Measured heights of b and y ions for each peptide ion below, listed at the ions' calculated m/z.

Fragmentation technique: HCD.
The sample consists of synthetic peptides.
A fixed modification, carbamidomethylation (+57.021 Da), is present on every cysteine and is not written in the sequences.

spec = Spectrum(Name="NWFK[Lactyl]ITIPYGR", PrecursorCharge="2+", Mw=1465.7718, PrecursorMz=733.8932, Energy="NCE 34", ms2={175.119: (69, "y1"), 232.140: (27, "y2"), 301.130: (65, "b2"), 395.204: (6, "y3"), 448.198: (42, "b3"), 492.257: (100, "y4"), 510.298: (5, "y8²⁺"), 605.341: (21, "y5"), 618.327: (5, "b9²⁺"), 648.314: (12, "b4"), 706.388: (86, "y6"), 819.472: (82, "y7"), 1019.588: (74, "y8"), 1166.657: (94, "y9")})

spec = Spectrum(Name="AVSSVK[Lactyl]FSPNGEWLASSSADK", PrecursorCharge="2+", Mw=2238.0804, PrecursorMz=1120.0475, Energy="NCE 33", ms2={147.113: (23, "y1"), 171.113: (47, "b2"), 258.145: (23, "b3"), 262.140: (16, "y2"), 333.177: (10, "y3"), 345.177: (30, "b4"), 420.209: (21, "y4"), 444.245: (14, "b5"), 507.241: (21, "y5"), 545.282: (12, "b10²⁺"), 594.273: (48, "y6"), 665.310: (58, "y7"), 778.394: (40, "y8"), 964.473: (35, "y9"), 1093.516: (14, "y10"), 1150.537: (27, "y11"), 1264.580: (12, "y12"), 1361.633: (100, "y13"), 1448.665: (92, "y14"), 1595.734: (63, "y15"), 1795.850: (18, "y16")})

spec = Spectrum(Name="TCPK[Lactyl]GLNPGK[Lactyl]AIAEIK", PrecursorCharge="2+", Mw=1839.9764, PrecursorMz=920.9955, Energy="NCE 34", ms2={147.113: (22, "y1"), 260.197: (22, "y2"), 389.239: (6, "y3"), 460.277: (23, "y4"), 573.361: (13, "y5"), 616.276: (7, "b5"), 644.398: (21, "y6"), 790.456: (49, "y14²⁺"), 844.514: (5, "y7"), 901.535: (10, "y8"), 998.588: (100, "y9"), 1112.631: (34, "y10"), 1225.715: (6, "y11"), 1282.737: (48, "y12"), 1482.853: (5, "y13"), 1579.905: (33, "y14")})

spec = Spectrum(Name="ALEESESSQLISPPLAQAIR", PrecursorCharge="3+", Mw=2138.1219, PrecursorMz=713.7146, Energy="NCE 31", ms2={175.119: (32, "y1"), 185.128: (37, "b2"), 288.203: (12, "y2"), 314.171: (12, "b3"), 359.240: (3, "y3"), 384.740: (35, "y7²⁺"), 433.266: (100, "y8²⁺"), 443.214: (15, "b4"), 476.782: (12, "y9²⁺"), 487.299: (2, "y4"), 530.246: (4, "b5"), 558.336: (8, "y5"), 659.288: (12, "b6"), 671.420: (8, "y6"), 746.320: (7, "b7"), 768.473: (52, "y7"), 833.352: (2, "b8"), 865.525: (86, "y8"), 952.557: (75, "y9"), 961.411: (11, "b9"), 1065.641: (21, "y10"), 1074.495: (16, "b10"), 1178.726: (5, "y11"), 1187.579: (2, "b11")})

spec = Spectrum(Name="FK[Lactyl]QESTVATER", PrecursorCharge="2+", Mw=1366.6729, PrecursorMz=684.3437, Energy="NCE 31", ms2={175.119: (15, "y1"), 288.161: (1, "y5²⁺"), 304.162: (4, "y2"), 338.685: (1, "y6²⁺"), 348.192: (58, "b2"), 397.190: (1, "b6²⁺"), 405.209: (9, "y3"), 446.722: (1, "y8²⁺"), 446.724: (1, "b7²⁺"), 476.246: (34, "y4"), 476.250: (34, "b3"), 482.243: (1, "b8²⁺"), 510.751: (1, "y9²⁺"), 575.315: (10, "y5"), 605.293: (4, "b4"), 610.810: (7, "y10²⁺"), 676.362: (14, "y6"), 692.325: (1, "b5"), 763.394: (37, "y7"), 892.437: (52, "y8"), 892.441: (52, "b7"), 1020.496: (100, "y9"), 1220.612: (2, "y10")})

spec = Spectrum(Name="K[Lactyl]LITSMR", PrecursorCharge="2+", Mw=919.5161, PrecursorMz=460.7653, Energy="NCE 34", ms2={175.119: (26, "y1"), 306.159: (3, "y2"), 314.207: (16, "b2"), 393.191: (8, "y3"), 427.292: (5, "b3"), 494.239: (41, "y4"), 607.323: (100, "y5"), 720.407: (48, "y6")})

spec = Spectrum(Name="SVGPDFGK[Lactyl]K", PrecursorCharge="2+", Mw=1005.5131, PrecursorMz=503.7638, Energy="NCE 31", ms2={147.113: (43, "y1"), 187.108: (56, "b2"), 244.129: (16, "b3"), 276.163: (3, "y4²⁺"), 333.676: (2, "y5²⁺"), 347.229: (10, "y2"), 382.203: (29, "y6²⁺"), 404.250: (23, "y3"), 410.714: (32, "y7²⁺"), 460.248: (5, "y8²⁺"), 551.319: (25, "y4"), 660.299: (18, "b7"), 666.346: (23, "y5"), 763.398: (15, "y6"), 820.420: (100, "y7"), 919.488: (1, "y8")})

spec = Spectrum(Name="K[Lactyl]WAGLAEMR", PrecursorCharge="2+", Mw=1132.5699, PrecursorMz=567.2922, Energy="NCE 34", ms2={175.119: (20, "y1"), 306.159: (13, "y2"), 387.203: (11, "b2"), 435.202: (2, "y3"), 458.240: (7, "b3"), 506.239: (7, "y4"), 619.323: (5, "y5"), 676.345: (30, "y6"), 747.382: (100, "y7"), 933.461: (26, "y8")})

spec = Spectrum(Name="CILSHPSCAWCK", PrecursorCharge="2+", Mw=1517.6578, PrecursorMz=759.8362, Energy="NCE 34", ms2={147.113: (13, "y1"), 274.122: (49, "b2"), 307.143: (37, "y2"), 387.206: (12, "b3"), 474.238: (7, "b4"), 493.223: (14, "y3"), 523.221: (7, "y8²⁺"), 564.260: (6, "y4"), 611.297: (9, "b5"), 623.279: (5, "y10²⁺"), 724.291: (7, "y5"), 811.323: (11, "y6"), 908.375: (100, "y7"), 955.412: (4, "b8"), 1026.450: (14, "b9"), 1045.434: (14, "y8"), 1132.466: (19, "y9"), 1212.529: (9, "b10"), 1245.550: (22, "y10")})

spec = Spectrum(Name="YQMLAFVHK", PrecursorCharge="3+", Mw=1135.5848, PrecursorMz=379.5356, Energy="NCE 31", ms2={142.589: (1, "y2²⁺"), 147.113: (37, "y1"), 192.124: (7, "y3²⁺"), 265.658: (17, "y4²⁺"), 284.172: (100, "y2"), 292.129: (93, "b2"), 301.176: (8, "y5²⁺"), 357.719: (15, "y6²⁺"), 383.240: (33, "y3"), 423.170: (40, "b3"), 423.239: (4, "y7²⁺"), 530.309: (76, "y4"), 536.254: (7, "b4"), 601.346: (79, "y5"), 607.291: (6, "b5"), 714.430: (34, "y6"), 845.470: (2, "y7")})

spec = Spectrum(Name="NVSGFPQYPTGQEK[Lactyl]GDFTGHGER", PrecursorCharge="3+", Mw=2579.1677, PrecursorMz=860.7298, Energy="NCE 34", ms2={175.119: (100, "y1"), 181.095: (19, "y3²⁺"), 214.119: (60, "b2"), 358.172: (14, "b4"), 361.183: (19, "y3"), 555.263: (30, "y5"), 656.311: (19, "y6"), 844.387: (58, "y15²⁺"), 918.406: (27, "y8"), 925.919: (39, "y16²⁺"), 975.428: (56, "y9"), 1038.474: (39, "y18²⁺"), 1175.544: (30, "y10"), 1590.714: (21, "y14"), 1687.767: (84, "y15")})